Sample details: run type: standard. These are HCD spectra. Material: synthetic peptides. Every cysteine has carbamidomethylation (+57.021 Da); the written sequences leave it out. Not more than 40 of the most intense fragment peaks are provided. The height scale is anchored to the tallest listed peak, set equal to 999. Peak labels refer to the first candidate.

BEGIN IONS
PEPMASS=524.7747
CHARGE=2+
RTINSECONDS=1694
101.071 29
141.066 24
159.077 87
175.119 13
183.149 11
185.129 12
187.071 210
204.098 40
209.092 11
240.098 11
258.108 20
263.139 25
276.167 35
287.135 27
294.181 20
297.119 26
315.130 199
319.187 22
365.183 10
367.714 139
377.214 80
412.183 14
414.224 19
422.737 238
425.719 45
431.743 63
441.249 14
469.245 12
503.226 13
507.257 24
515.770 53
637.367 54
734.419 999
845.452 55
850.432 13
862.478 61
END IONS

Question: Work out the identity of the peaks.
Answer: 101.071 imm. Q, 159.077 a2, 175.119 y1, 187.071 b2, 240.098 internal EQ-H2O, 258.108 internal EQ, 276.167 y2, 287.135 a3, 297.119 b3-H2O, 315.130 b3, 319.187 y5^2, 367.714 y6^2, 377.214 y3, 412.183 b4, 422.737 y7-H2O^2, 431.743 y7^2, 507.257 b5-H2O, 515.770 precursor-H2O^2, 637.367 y5, 734.419 y6, 845.452 y7-NH3, 862.478 y7

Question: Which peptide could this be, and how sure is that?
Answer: GEQPIFTTR (prob. 99%)

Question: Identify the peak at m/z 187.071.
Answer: m/z: 187.071 | Ion: b2 | Description: the first 2 residues (GE), charge 1+

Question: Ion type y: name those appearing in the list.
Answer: y1, y2, y3, y5, y6 and y7.

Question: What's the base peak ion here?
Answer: m/z 734.419 = y6; the last 6 residues (PIFTTR), charge 1+.